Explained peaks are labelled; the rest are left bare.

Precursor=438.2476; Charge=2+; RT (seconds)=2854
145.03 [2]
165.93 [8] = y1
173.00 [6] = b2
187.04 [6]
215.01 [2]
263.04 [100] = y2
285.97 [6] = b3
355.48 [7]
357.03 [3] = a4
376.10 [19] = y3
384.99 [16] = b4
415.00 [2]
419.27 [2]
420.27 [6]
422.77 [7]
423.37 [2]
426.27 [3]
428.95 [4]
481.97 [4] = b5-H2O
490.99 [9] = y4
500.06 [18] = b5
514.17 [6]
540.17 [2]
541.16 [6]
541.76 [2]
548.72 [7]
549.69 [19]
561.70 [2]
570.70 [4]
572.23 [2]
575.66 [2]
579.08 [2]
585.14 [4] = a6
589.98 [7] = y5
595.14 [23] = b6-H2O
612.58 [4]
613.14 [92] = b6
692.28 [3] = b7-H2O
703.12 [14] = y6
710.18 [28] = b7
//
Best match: TALVDLPF
Confidence: 0.99
Calculated monoisotopic mass: 874.4800 Da; Precursor error: +0.7 ppm; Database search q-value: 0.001; Species: Halobacterium salinarum; Cleavage: one end was not made by the enzyme; Residues whose order the peaks leave open: T1-A2

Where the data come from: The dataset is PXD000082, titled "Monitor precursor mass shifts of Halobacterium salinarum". The study covers Halobacterium salinarum and Homo sapiens. The sample: strain: NRC-1; material: gas vesicle-depleted cell lysate; medium: complex Halobacterium medium with trace metals (CM+). Proteins were proteolysed with trypsin. Mass spectrometer: LTQ Orbitrap. Fragmentation method: CID. Fragments were measured at unit resolution, so match them within 0.5 m/z.